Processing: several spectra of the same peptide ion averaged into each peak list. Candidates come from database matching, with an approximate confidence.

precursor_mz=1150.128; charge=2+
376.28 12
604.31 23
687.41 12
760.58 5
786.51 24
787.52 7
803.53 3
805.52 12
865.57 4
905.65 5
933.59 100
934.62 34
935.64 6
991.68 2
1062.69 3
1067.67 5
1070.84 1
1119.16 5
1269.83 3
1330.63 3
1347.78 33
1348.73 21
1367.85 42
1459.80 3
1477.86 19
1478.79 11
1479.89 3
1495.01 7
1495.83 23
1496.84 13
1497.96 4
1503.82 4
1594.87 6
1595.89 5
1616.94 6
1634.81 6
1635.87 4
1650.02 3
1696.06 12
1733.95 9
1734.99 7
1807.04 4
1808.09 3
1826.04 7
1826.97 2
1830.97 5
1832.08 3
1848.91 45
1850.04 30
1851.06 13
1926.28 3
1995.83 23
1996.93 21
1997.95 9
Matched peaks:
  865.57 y5
  1067.67 y7
  1269.83 y9
  1495.83 y11
  1594.87 y12
  1696.06 y13
  376.28 b1
  604.31 b3
  933.59 b6
  1347.78 b10
  1634.81 b13
  1733.95 b14
  1848.91 b15
  760.58 y4-H2O
  1477.86 y11-H2O
  1807.04 y14-H2O
  687.41 b4-H2O
  786.51 b5-H2O
  1503.82 b12-H2O
  1616.94 b13-H2O
  1830.97 b15-H2O
  905.65 a6
  934.62 b6 iso1
  1496.84 y11 iso1
  1595.89 y12 iso1
  1635.87 b13 iso1
  1734.99 b14 iso1
  1808.09 y14-H2O iso1
  1832.08 b15-H2O iso1
  1850.04 b15 iso1
Peptide candidates: {"(+304.21)-AVETVEPTTDSSIVDK(+304.21)": "high"}
Modified residues: an iTRAQ 8-plex tag on the N-terminus and an iTRAQ 8-plex tag on K16 | Elemental formula: C85[13C]14H167N23[15N]2O36 | Monoisotopic mass: 2298.2416 Da | Organism: Arabidopsis thaliana | Residues the ladder does not order: V2-E3, S12-I13

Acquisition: The sample analysed here came from Arabidopsis thaliana. How were the ions fragmented? By CID. Low-resolution MS/MS; allow 0.5 m/z on fragment masses.